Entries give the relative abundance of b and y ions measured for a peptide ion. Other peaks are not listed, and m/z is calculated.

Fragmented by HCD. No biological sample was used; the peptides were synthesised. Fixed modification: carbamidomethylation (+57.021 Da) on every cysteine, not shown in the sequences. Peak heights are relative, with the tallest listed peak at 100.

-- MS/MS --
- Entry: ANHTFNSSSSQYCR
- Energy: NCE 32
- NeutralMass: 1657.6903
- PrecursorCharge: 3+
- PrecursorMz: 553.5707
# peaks
175.119 / 49.9 y1,
249.610 / 2.8 y3²⁺,
286.135 / 2.4 b5²⁺,
313.639 / 16.8 y4²⁺,
323.146 / 28.7 b3,
335.150 / 33.0 y2,
343.156 / 9.3 b6²⁺,
386.672 / 11.9 b7²⁺,
424.194 / 9.3 b4,
430.188 / 16.5 b8²⁺,
498.213 / 100.0 y3,
517.220 / 9.1 b10²⁺,
544.725 / 6.2 y9²⁺,
626.271 / 44.8 y4,
685.305 / 11.8 b6,
713.304 / 89.9 y5,
737.312 / 2.7 y12²⁺,
772.337 / 24.2 b7,
800.336 / 70.1 y6,
859.369 / 3.9 b8,
887.368 / 31.4 y7,
946.401 / 6.2 b9,
1324.555 / 5.7 b12

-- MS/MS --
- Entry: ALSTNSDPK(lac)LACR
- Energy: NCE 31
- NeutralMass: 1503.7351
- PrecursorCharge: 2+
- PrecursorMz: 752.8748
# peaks
175.119 / 100.0 y1,
185.128 / 85.3 b2,
373.208 / 6.9 b4,
487.251 / 17.5 b5,
665.819 / 6.0 b12²⁺,
689.310 / 37.9 b7,
986.479 / 10.8 b9,
1170.600 / 2.9 b11

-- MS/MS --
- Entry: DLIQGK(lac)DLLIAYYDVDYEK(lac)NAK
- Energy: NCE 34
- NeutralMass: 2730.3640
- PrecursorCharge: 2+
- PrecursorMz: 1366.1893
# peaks
147.113 / 18.1 y1,
218.150 / 20.5 y2,
229.118 / 100.0 b2,
332.193 / 53.6 y3,
342.202 / 42.8 b3,
532.309 / 36.3 y4,
661.352 / 60.8 y5,
727.398 / 54.4 b6,
824.415 / 96.3 y6,
939.442 / 31.5 y7,
955.509 / 53.4 b8,
1038.510 / 63.3 y8,
1068.594 / 34.2 b9,
1153.537 / 34.5 y9,
1316.600 / 60.3 y10,
1479.664 / 31.4 y11,
1550.701 / 76.2 y12

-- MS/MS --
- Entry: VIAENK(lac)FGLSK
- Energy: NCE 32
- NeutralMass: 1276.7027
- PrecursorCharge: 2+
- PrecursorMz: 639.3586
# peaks
147.113 / 100.0 y1,
213.160 / 98.2 b2,
234.145 / 11.8 y2,
347.229 / 10.2 y3,
404.250 / 62.4 y4,
466.248 / 4.6 b8²⁺,
551.319 / 35.6 y5,
751.435 / 9.8 y6,
865.478 / 33.5 y7,
874.467 / 3.2 b7,
931.488 / 3.4 b8,
994.520 / 8.6 y8,
1065.557 / 30.9 y9

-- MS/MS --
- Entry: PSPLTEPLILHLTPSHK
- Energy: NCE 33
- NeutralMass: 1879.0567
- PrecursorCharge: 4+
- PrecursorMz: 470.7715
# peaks
147.113 / 44.2 y1,
185.092 / 22.9 b2,
228.134 / 100.0 y6³⁺,
395.229 / 39.3 b4,
410.227 / 18.4 y7²⁺,
468.257 / 51.3 y4,
523.311 / 39.5 y9²⁺,
569.304 / 21.8 y5,
625.319 / 19.5 b6,
628.380 / 36.5 y11²⁺,
682.388 / 39.4 y6,
819.447 / 45.8 y7,
932.531 / 32.5 y8

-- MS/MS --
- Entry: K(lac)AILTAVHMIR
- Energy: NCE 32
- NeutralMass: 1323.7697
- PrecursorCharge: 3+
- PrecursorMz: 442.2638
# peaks
175.119 / 34.3 y1,
210.125 / 1.6 y3²⁺,
272.160 / 68.7 b2,
278.655 / 67.1 y4²⁺,
288.203 / 22.0 y2,
300.192 / 2.4 b5²⁺,
328.189 / 19.4 y5²⁺,
363.708 / 11.8 y6²⁺,
385.245 / 37.9 b3,
414.231 / 52.8 y7²⁺,
419.243 / 54.0 y3,
453.774 / 1.9 b8²⁺,
470.773 / 49.6 y8²⁺,
498.329 / 7.8 b4,
527.315 / 23.1 y9²⁺,
556.302 / 82.0 y4,
562.834 / 9.0 y10²⁺,
599.376 / 3.1 b5,
655.371 / 35.0 y5,
670.413 / 1.9 b6,
726.408 / 44.1 y6,
769.482 / 0.5 b7,
827.456 / 100.0 y7,
940.540 / 21.9 y8

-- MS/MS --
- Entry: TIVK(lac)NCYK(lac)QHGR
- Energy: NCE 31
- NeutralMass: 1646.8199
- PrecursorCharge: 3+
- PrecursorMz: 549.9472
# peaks
175.119 / 21.9 y1,
215.139 / 100.0 b2,
232.140 / 41.8 y2,
249.133 / 0.6 y4²⁺,
314.207 / 4.6 b3,
349.191 / 4.0 y5²⁺,
369.199 / 37.0 y3,
430.722 / 4.3 y6²⁺,
497.258 / 38.4 y4,
514.324 / 0.9 b4,
567.759 / 0.9 y8²⁺,
576.292 / 0.3 b8²⁺,
628.366 / 0.1 b5,
697.374 / 22.7 y5,
708.851 / 1.1 b10²⁺,
737.361 / 10.9 b11²⁺,
860.437 / 26.2 y6,
1473.715 / 0.1 b11

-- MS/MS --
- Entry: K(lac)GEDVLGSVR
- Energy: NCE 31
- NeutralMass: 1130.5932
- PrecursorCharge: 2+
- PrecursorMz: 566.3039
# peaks
175.119 / 46.2 y1,
258.145 / 49.1 b2,
274.187 / 10.9 y2,
361.219 / 9.6 y3,
387.187 / 41.0 b3,
418.241 / 78.5 y4,
429.714 / 0.9 b8²⁺,
466.246 / 0.2 y9²⁺,
502.214 / 30.6 b4,
531.325 / 89.5 y5,
601.283 / 10.9 b5,
630.393 / 36.1 y6,
714.367 / 5.2 b6,
745.420 / 67.2 y7,
771.388 / 0.1 b7,
858.420 / 2.1 b8,
874.463 / 47.0 y8,
931.484 / 100.0 y9,
957.489 / 2.1 b9

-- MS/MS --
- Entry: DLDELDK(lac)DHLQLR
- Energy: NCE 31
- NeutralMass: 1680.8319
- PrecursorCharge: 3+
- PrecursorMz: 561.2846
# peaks
175.119 / 50.2 y1,
229.118 / 50.7 b2,
288.203 / 25.3 y2,
333.706 / 7.9 y5²⁺,
344.145 / 21.1 b3,
391.219 / 4.0 y6²⁺,
416.262 / 33.3 y3,
473.188 / 6.3 b4,
491.277 / 35.0 y7²⁺,
529.346 / 23.4 y4,
548.791 / 56.6 y8²⁺,
586.272 / 3.5 b5,
605.333 / 59.0 y9²⁺,
666.405 / 27.3 y5,
669.854 / 29.3 y10²⁺,
701.299 / 0.3 b6,
727.368 / 100.0 y11²⁺,
781.432 / 28.4 y6,
783.910 / 1.4 y12²⁺,
901.415 / 1.6 b7,
981.548 / 12.2 y7,
1096.575 / 13.4 y8,
1209.659 / 3.0 y9

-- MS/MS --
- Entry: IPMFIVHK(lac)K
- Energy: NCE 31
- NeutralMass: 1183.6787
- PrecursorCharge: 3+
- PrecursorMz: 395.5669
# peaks
147.113 / 36.3 y1,
211.144 / 16.4 b2,
242.648 / 26.9 y3²⁺,
292.182 / 3.5 y4²⁺,
347.229 / 41.4 y2,
348.724 / 2.2 y5²⁺,
422.258 / 61.1 y6²⁺,
484.288 / 69.8 y3,
487.778 / 75.5 y7²⁺,
489.253 / 42.1 b4,
536.305 / 70.7 y8²⁺,
583.356 / 66.5 y4,
696.440 / 66.7 y5,
843.509 / 100.0 y6,
974.549 / 31.0 y7